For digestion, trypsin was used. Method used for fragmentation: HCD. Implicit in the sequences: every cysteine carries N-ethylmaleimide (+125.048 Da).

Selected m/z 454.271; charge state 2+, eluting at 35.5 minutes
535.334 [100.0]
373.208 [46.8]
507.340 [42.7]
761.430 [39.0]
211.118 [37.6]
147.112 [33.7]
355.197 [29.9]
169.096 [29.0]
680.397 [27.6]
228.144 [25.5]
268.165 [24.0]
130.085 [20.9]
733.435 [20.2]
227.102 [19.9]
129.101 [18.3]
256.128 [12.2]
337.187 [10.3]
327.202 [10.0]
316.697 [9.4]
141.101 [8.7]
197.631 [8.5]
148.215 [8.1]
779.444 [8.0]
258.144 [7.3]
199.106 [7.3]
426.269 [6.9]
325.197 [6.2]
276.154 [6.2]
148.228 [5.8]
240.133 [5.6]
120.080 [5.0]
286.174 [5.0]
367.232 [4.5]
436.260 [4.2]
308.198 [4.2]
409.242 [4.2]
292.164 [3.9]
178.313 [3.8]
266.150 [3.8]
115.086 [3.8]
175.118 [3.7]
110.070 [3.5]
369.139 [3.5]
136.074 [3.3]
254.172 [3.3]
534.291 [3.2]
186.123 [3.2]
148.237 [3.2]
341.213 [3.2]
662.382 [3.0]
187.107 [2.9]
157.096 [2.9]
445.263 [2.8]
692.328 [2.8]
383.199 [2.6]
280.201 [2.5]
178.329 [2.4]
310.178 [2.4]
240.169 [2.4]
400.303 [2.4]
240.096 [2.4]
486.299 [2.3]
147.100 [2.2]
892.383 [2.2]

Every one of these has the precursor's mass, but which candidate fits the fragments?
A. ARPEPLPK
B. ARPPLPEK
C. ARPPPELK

The answer is B. In terms of matched b and y ions, the counts are 6 for A, 9 for B and 6 for C.

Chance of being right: 99%
Identified fragments: {"y1-H2O+": 129.101, "y1-NH3+": 130.085, "y1+": 147.112, "int PE-CO": 199.106, "b2-NH3+": 211.118, "int PE": 227.102, "b2+": 228.144, "y2-H2O+": 258.144, "y2+": 276.154, "int PPL": 308.198, "b6++": 316.697, "b3+": 325.197, "y3-H2O+": 355.197, "y3+": 373.208, "precursor-H2O++": 445.263, "a5+": 507.340, "int PPLPE": 534.291, "b5+": 535.334, "y6-H2O+": 662.382, "y6+": 680.397, "a7+": 733.435, "b7+": 761.430}